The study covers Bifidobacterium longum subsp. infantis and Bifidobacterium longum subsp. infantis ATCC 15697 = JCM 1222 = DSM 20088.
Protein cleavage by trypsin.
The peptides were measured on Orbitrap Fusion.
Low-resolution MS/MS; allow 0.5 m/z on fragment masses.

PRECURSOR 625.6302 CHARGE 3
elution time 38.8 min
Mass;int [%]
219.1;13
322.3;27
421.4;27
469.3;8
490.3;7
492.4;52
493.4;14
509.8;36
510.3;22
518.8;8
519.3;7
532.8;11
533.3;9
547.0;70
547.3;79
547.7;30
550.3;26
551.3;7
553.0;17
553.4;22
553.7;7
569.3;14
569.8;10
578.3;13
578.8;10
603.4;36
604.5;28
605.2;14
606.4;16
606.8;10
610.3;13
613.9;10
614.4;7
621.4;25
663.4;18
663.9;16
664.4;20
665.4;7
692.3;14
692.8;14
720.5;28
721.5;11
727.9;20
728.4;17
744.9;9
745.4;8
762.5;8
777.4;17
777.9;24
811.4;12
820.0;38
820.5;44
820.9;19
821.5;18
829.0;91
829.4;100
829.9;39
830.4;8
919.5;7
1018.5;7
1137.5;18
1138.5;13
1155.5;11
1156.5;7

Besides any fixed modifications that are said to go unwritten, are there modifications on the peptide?
No, nothing to report.

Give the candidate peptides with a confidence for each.
SMPAYNFDQTVEAVFR
Estimated confidence: firm, 99%

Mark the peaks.
322.3 [y2]; 421.4 [y3]; 492.4 [y4]; 621.4 [y5]; 720.5 [y6]; 821.5 [y7]; 532.8 [y9(2+)]; 606.4 [y10(2+)]; 663.4 [y11(2+)]; 744.9 [y12(2+)]; 829.0 [y14(2+)]; 219.1 [b2]; 550.3 [b5]; 664.4 [b6]; 811.4 [b7]; 1155.5 [b10]; 578.3 [b10(2+)]; 692.3 [b12(2+)]; 727.9 [b13(2+)]; 777.4 [b14(2+)]; 603.4 [y5-18]; 820.0 [y14-18(2+)]; 518.8 [b9-18(2+)]; 1137.5 [b10-18]; 569.3 [b10-18(2+)]; 493.4 [y4 13C]; 551.3 [b5 13C]; 665.4 [b6 13C]; 721.5 [y6 13C]; 1138.5 [b10-18 13C]; 1156.5 [b10 13C]

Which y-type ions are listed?
y2, y3, y4, y5, y6, y7, y9, y10, y11, y12 and y14.